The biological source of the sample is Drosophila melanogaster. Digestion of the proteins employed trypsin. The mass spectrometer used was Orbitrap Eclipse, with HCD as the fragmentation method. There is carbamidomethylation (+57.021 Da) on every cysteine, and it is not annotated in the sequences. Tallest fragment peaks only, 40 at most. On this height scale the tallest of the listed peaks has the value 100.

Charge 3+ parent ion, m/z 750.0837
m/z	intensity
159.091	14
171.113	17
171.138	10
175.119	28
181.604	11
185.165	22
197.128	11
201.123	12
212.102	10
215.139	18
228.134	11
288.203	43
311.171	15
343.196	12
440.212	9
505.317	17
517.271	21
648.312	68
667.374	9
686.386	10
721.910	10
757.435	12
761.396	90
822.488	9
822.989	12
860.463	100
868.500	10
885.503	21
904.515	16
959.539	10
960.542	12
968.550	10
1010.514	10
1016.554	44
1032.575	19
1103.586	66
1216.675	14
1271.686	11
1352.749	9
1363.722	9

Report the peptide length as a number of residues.
Residues: 21.

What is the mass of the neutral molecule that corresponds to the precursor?
It is 2247.229 Da, since (m/z − 1.00728) × 3 gives that value.

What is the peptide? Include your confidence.
- VAGTITTLQFLSGVVLMNDIR (0.99)

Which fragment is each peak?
{"y1": 175.12, "y2": 288.20, "y4": 517.27, "y5": 648.31, "y6": 761.40, "y7": 860.46, "y8": 959.54, "y9": 1016.55, "y10": 1103.59, "y11": 1216.68, "y17(2+)": 960.54, "b2": 171.11, "b3": 228.13, "b9": 885.50, "b10": 1032.58, "b4-H2O": 311.17, "b13-H2O": 1271.69, "internal-TI-H2O": 197.13, "internal-LS": 201.12, "internal-TI": 215.14, "internal-TLQ": 343.20}

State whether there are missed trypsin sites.
It has none.

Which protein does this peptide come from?
Sugar transporter SWEET (Dmel\CG7272, Q9VUN8), residues 18 to 38.

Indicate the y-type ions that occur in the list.
y1, y2, y4, y5, y6, y7, y8, y9, y10, y11 and y17.